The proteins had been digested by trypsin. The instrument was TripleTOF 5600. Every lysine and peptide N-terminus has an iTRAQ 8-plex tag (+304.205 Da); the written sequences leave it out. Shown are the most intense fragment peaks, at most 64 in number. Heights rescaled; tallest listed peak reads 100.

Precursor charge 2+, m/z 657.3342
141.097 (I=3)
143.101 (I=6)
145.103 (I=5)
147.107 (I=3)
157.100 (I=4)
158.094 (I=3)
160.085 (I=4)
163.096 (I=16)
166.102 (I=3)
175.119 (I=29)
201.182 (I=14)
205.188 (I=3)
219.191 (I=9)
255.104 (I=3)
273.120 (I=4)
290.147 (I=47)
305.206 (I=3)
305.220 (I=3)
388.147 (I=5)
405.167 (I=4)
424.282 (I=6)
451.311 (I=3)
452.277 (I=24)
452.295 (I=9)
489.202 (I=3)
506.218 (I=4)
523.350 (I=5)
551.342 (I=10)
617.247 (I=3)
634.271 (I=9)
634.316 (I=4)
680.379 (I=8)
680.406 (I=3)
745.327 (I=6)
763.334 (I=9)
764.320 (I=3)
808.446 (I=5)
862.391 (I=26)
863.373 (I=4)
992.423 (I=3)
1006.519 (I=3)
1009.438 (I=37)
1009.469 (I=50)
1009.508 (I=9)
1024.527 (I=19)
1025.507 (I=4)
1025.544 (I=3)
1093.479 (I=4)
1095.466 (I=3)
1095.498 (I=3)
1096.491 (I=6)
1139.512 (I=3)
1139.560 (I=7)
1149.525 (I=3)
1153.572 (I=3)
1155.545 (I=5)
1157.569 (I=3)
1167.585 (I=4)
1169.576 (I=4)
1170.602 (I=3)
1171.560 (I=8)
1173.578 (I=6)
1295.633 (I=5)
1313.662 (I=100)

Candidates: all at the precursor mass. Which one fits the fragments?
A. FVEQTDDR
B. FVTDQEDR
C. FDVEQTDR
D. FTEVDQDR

It is A, FVEQTDDR. Series b and y, matched ions: 13 for A, 8 for B, 6 for C and 6 for D.

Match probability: 99%
Peak annotations:
ion	m/z
y1-NH3	158.094
y1	175.119
y2-NH3	273.120
y2	290.147
y3-NH3	388.147
y3	405.167
a1	424.282
b1	452.277
y4-NH3	489.202
y4	506.218
a2	523.350
b2	551.342
y5-NH3	617.247
y5	634.271
b3	680.379
y6	763.334
b4	808.446
y7	862.391
b6-H2O	1006.519
b6	1024.527
b7	1139.560
precursor	1313.662